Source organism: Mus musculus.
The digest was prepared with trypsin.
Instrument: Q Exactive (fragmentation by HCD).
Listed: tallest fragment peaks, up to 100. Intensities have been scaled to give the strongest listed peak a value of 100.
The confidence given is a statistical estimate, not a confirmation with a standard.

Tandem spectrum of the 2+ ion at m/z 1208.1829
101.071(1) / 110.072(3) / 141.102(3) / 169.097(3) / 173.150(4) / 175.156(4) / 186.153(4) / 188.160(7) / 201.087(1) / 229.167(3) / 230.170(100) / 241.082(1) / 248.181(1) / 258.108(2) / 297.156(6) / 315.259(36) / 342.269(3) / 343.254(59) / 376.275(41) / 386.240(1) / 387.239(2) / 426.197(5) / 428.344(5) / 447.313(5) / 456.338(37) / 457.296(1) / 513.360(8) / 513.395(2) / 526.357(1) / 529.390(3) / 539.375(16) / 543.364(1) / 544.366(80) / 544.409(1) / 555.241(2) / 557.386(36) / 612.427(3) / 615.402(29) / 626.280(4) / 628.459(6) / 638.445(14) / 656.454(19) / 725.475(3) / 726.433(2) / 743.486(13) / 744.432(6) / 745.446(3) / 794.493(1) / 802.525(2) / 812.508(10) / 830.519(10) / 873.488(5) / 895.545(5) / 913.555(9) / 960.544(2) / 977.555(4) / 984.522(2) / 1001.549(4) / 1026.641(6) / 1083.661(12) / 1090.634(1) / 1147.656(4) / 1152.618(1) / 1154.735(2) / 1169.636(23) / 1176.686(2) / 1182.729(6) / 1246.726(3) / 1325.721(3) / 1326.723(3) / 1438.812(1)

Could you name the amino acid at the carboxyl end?
Lysine (K).

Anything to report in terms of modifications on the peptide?
Yes. To be listed: a TMT 6/10/11-plex tag on the N-terminus, oxidation on M7 and a TMT 6/10/11-plex tag on K19.

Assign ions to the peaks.
ion	m/z
y1	376.275
y2	447.313
y3	544.366
y4	615.402
y6	873.488
y7	1001.549
y9	1169.636
y11	1325.721
y12	1438.812
b1	343.254
b2	456.338
b3	557.386
b4	656.454
b5	743.486
b6	830.519
b7	977.555
b8	1090.634
b9	1147.656
b10	1246.726
y3-H2O	526.357
y5-H2O	726.433
y7-NH3	984.522
y9-NH3	1152.618
b3-H2O	539.375
b4-H2O	638.445
b5-H2O	725.475
b6-H2O	812.508
b7-CH4SO	913.555
b8-CH4SO	1026.641
b9-CH4SO	1083.661
b10-CH4SO	1182.729
a1	315.259
a2	428.344
a3	529.390
a4	628.459
a6	802.525
int. PA-CO	141.102
int. PA	169.097
int. EA	201.087
int. QE	258.108
int. PAQ	297.156
int. PAQE	426.197
int. PAQEE	555.241
int. PAQEEA	626.280
imm. Q	101.071
tag ion	230.170
y11 isotope	1326.723

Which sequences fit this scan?
  (tmt)-IITVSSM(ox)LGVPAQEEAPAK(tmt) (0.99)